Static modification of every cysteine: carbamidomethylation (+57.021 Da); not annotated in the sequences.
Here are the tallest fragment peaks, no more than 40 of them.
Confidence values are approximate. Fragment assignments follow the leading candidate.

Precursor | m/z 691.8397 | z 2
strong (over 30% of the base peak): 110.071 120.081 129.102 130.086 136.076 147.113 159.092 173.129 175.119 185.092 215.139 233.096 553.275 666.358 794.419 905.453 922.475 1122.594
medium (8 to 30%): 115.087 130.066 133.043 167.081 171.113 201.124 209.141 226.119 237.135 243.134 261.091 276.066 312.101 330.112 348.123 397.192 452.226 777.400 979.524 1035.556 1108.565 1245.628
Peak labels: 136.076 immonium Y, 173.129 SI-CO internal, 175.119 y1, 201.124 SI internal, 215.139 LT internal, 233.096 a2, 261.091 b2, 330.112 b3-H2O, 348.123 b3, 452.226 y3, 553.275 y4, 666.358 y5, 794.419 y6, 905.453 y7-NH3, 922.475 y7, 1035.556 y8, 1122.594 y9
Candidate: EMSIQQLTNYR
Match confidence: confident
Also possible: none
PTMs: none; Formula: C58H95N17O20S; Error: -0.8 ppm; Share of listed intensity explained: 53%; Cleavages seen: 8 of 10; Source protein: Calretinin (CALB2, G1T9U6); Location: 234-244; Protein's organism: Oryctolagus cuniculus; Neutral mass: 1381.665 Da

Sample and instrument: The origin of the sample is Oryctolagus cuniculus. Sample conditions: material: brain-derived extracellular vesicles. Digestion: trypsin. Instrument used: Orbitrap Exploris 240.